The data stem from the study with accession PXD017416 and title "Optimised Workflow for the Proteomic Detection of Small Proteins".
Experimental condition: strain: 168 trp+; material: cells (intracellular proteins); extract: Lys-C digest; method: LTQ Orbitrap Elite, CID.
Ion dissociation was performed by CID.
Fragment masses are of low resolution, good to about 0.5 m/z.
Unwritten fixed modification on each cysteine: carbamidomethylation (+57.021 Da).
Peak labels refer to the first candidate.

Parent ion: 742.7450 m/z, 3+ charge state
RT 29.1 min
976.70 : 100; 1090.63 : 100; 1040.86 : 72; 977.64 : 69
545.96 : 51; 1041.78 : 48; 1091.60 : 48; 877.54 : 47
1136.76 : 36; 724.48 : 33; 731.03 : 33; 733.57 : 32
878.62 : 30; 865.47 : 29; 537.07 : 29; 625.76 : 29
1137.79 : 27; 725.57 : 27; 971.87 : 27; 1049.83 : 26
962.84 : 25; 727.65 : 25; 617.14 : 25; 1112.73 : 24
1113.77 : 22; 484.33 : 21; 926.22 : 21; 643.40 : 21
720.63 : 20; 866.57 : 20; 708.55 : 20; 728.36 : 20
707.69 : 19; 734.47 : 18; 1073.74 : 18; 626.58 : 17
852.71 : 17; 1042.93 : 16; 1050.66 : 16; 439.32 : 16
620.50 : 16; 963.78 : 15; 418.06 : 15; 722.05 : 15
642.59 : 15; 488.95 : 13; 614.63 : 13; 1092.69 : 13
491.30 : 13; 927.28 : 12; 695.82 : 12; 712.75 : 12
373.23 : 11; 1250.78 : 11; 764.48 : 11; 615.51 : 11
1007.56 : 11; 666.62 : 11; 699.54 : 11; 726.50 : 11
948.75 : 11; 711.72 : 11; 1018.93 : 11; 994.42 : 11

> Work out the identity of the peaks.
865.47	y7
1090.63	y9 +PQ
545.96	y9^2
1250.78	y10 +C
625.76	y10^2
971.87	y16^2
764.48	b8
877.54	b9 +L
439.32	b9^2
488.95	b10^2 +V
1136.76	b11 +C
852.71	b16^2
926.22	b17^2 +F
1040.86	b19^2 +TQ
976.70	b10 or b18^2
866.57	y7 M+1
878.62	b9 M+1
1091.60	y9 M+1
1137.79	b11 M+1

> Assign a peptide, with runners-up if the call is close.
AAAAPRIILVCPQGERFTQK
Confidence: near certain
Runners-up: none found

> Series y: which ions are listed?
y7, y9, y10 and y16.

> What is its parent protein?
tRNA (guanine-N(1)-)-methyltransferase (trmD, O31741), residues 78 to 97.

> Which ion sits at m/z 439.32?
The annotation at m/z 439.32 is b9^2, which stands for the first 9 residues (AAAAPRIIL), charge 2+.